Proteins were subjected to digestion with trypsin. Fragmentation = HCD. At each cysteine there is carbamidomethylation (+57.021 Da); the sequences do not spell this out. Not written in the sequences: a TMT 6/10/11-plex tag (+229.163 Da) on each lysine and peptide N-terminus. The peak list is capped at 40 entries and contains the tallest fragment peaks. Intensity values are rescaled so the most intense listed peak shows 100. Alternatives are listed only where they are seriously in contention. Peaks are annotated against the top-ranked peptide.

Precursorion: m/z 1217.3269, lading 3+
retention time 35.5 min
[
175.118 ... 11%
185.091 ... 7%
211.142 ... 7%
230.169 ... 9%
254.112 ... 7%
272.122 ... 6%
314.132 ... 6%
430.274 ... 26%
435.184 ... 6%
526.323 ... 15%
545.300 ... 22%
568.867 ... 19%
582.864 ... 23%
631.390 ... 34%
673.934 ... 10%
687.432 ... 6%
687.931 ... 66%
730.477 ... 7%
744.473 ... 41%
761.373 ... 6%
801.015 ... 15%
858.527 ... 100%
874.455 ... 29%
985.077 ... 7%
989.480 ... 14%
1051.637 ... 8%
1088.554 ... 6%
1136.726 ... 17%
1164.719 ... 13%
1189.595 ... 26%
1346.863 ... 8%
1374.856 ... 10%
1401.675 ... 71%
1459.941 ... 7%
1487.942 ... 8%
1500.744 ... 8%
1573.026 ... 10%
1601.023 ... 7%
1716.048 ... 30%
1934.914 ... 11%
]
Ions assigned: y1 at 175.118; int. PS at 185.091; int. PL at 211.142; intact tag at 230.169; int. PSS-H2O at 254.112; int. PSS at 272.122; int. PDT at 314.132; y4 at 430.274; int. PSSY at 435.184; b7²⁺ at 526.323; y5 at 545.300; b8²⁺ at 582.864; b9²⁺ at 631.390; b10²⁺ at 687.931; b11²⁺ at 744.473; y7 at 761.373; b12²⁺ at 801.015; b13²⁺ at 858.527; y8 at 874.455; b16-H2O²⁺ at 985.077; y9 at 989.480; b7 at 1051.637; y10 at 1088.554; a8 at 1136.726; b8 at 1164.719; y11 at 1189.595; a10 at 1346.863; b10 at 1374.856; y13 at 1401.675; a11 at 1459.941; b11 at 1487.942; y14 at 1500.744; a12 at 1573.026; b12 at 1601.023; b13 at 1716.048; y18 at 1934.914
Interpretation: LERPLVNLPLLLDPSSYVPDTVDLTDDALAR
Match confidence: very strong, 99%
Modified residues: only the fixed ones
Formula: C161[13C]4H270N39[15N]O52
Error: -6.3 ppm
Matched intensity: 94%
Bond coverage: 17 of 30
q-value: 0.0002
Stretches of unproven order: L1-N7, P14-Y17, P19-D20, T25-D26, A28-A30